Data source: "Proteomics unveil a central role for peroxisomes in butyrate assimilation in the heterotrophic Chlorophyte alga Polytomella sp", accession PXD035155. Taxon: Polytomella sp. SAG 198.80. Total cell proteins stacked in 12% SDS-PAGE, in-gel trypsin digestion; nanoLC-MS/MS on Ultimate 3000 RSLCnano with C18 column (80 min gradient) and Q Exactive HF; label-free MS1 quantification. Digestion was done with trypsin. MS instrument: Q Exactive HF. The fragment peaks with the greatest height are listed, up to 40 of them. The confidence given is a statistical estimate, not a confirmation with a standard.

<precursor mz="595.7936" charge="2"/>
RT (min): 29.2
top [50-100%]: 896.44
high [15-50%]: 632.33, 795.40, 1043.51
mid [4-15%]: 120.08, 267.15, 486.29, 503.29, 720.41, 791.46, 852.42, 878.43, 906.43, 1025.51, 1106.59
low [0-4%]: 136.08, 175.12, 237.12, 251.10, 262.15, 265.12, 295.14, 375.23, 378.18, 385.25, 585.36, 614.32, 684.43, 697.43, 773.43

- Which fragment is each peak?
  - 120.08: Imm-F
- 136.08: Imm-Y
- 175.12: y1
- 237.12: TY-CO internal
- 262.15: y2
- 265.12: TY internal
- 267.15: a2
- 295.14: b2
- 375.23: y3
- 378.18: b3-H2O
- 503.29: y4
- 614.32: y5-H2O
- 632.33: y5
- 795.40: y6
- 878.43: y7-H2O
- 896.44: y7
- 1025.51: y8-H2O
- 1043.51: y8

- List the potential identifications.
  FFTYEQLSR
Confidence in the match: high